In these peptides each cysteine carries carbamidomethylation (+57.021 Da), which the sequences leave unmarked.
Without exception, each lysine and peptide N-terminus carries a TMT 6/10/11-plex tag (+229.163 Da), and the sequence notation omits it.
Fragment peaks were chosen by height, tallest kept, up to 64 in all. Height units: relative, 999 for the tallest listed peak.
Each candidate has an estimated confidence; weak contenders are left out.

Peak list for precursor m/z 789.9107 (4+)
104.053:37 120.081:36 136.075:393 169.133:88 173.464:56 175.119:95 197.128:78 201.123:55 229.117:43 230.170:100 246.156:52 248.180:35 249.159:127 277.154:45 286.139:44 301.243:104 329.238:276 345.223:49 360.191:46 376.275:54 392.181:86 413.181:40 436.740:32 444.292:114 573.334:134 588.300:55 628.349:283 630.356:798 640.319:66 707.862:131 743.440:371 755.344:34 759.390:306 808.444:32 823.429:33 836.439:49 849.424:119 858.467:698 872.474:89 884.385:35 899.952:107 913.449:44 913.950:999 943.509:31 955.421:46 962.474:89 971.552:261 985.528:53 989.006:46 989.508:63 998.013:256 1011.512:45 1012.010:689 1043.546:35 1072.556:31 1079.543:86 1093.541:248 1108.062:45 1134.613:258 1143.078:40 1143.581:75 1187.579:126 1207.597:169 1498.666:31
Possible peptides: {"VPSDMLAEDARPWEPVYIDIGEVVAR": "very strong"}
Molecular formula: C139[13C]4H223N34[15N]O43S
Theoretical neutral mass: 3155.6164 Da
Error: -0.9 ppm
Share of listed intensity explained: 87%
Bonds covered: 22 of 25
Source protein: Large ribosomal subunit protein mL44 (CTHT_0032460, G0S570)
Species: Chaetomium thermophilum
Explained peaks: y1 175.119; y2 246.156; y3 345.223; y4 444.292; y5 573.334; y6 630.356; y7 743.440; y8 858.467; y9 971.552; y10 1134.613; y14 2+ 823.429; y17 2+ 985.528; y20 2+ 1143.078; b1 329.238; b4 628.349; b5 759.390; b6 872.474; b7 943.509; b8 1072.556; b9 1187.579; b11 2+ 707.862; b13 2+ 849.424; b14 2+ 913.950; b15 2+ 962.474; b16 2+ 1012.010; b17 2+ 1093.541; b19 2+ 1207.597; a1 301.243; PV-CO internal 169.133; PV internal 197.128; ID-CO internal 201.123; ID internal 229.117; YI-CO internal 249.159; YI internal 277.154; DIG internal 286.139; PVY internal 360.191; YID internal 392.181; PWE internal 413.181; PVYID internal 588.300; Imm-M 104.053; Imm-Y 136.075; intact tag 230.170; y20 2+ 13C 1143.581

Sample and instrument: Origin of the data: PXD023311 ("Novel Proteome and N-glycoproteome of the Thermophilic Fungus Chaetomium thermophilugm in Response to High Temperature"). Species sampled: Thermochaetoides thermophila. Protein digestion was performed with trypsin. Fragment spectra were generated by HCD and measured on Q Exactive Plus.